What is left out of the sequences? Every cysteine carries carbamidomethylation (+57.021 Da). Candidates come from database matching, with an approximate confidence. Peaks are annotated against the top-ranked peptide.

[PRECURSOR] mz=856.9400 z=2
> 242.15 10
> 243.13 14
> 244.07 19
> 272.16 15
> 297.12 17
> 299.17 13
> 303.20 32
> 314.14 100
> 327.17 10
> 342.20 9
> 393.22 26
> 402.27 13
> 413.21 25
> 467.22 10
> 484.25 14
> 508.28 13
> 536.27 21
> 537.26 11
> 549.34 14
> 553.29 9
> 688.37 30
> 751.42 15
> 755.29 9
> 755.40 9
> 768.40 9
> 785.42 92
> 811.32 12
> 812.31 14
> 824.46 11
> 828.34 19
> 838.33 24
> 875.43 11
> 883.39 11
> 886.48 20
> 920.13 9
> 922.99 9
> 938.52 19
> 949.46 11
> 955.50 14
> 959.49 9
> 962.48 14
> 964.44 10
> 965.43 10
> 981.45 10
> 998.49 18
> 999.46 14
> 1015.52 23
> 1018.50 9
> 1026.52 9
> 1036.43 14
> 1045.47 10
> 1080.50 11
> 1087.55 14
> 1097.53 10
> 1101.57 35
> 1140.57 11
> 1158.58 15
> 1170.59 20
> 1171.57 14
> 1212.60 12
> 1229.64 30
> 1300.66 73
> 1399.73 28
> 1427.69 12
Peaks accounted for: 303.20 -> y3+; 402.27 -> y4+; 549.34 -> y5+; 824.46 -> y7+; 938.52 -> y8+; 1101.57 -> y9+; 1229.64 -> y10+; 1300.66 -> y11+; 1399.73 -> y12+; 314.14 -> b3+; 413.21 -> b4+; 484.25 -> b5+; 1212.60 -> y10-NH3+; 297.12 -> b3-NH3+; 467.22 -> b5-NH3+; 299.17 -> int(AQV)
Sequence: NAQVAQYNFQFVVGK
Estimated probability: 0.99
PTMs: none
Formula: C79H117N21O22
Theoretical neutral mass: 1711.8682 Da
Precursor error: -1.6 ppm
Share of listed intensity explained: 38%
Bonds covered: 9 of 14
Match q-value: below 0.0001
Protein: threonine--tRNA ligase (PTTT1_LOCUS45069, A0A8J9SDB7)
Stretches of unproven order: N1-Q3, F9-Q10, V13-K15

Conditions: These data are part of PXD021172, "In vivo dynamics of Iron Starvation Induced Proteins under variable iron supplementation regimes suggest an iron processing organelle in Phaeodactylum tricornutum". Species sampled: Phaeodactylum tricornutum. Sample details: material: cells. Cleaved with trypsin. The measurements were made on Q Exactive Plus.